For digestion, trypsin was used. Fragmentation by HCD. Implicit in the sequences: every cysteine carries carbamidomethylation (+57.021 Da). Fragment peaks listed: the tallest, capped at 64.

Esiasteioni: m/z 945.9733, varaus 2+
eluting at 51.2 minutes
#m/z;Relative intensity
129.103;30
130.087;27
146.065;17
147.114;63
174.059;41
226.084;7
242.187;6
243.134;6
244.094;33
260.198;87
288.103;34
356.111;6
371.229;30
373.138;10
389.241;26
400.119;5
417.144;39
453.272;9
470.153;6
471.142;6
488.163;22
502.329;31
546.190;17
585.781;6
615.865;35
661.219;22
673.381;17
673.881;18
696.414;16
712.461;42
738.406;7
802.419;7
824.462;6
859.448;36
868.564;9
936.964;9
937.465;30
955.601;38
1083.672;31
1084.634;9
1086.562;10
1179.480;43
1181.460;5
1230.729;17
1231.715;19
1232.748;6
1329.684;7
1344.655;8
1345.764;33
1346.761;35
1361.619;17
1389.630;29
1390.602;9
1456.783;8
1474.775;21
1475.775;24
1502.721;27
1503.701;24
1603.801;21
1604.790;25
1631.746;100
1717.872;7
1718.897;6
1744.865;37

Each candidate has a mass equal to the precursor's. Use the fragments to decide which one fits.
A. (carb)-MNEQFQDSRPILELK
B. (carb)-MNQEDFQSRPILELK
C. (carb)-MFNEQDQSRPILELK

Answer: B

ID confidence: 0.90
Fragment annotation: 129.10 = y1-18, 130.09 = y1-17, 147.11 = y1, 242.19 = y2-18, 243.13 = int LE, 260.20 = y2, 371.23 = y3-18, 373.14 = int QED, 389.24 = y3, 453.27 = int PILE, 502.33 = y4, 546.19 = b4, 615.87 = y10(2+), 661.22 = b5, 673.38 = y11(2+), 673.88 = y11(2+)+i, 712.46 = y6, 868.56 = y7, 936.96 = precursor-18(2+), 937.47 = precursor-17(2+), 955.60 = y8, 1083.67 = y9, 1179.48 = b9, 1230.73 = y10, 1345.76 = y11, 1346.76 = y11+i, 1389.63 = b11, 1456.78 = y12-18, 1474.78 = y12, 1475.78 = y12+i, 1502.72 = b12, 1631.75 = b13, 1744.87 = b14